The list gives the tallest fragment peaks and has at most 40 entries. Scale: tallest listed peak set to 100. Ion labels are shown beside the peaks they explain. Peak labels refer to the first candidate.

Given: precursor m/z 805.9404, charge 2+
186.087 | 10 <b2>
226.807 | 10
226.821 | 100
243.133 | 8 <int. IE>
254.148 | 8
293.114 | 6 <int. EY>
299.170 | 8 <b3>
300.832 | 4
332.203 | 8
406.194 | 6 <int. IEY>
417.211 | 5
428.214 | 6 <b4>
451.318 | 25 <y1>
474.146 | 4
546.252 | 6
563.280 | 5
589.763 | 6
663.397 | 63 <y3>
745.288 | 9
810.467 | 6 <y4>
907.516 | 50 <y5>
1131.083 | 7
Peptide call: GQIEYIPFPDK(+304.21)
Chance of being right: 99%
Alternatives: none close
Mass error: -0.9 ppm
Backbone bonds with an ion: 7 of 10
Precursor neutral mass: 1609.866 Da

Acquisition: Proteins were cut into peptides with trypsin. Instrument | Orbitrap Fusion Lumos.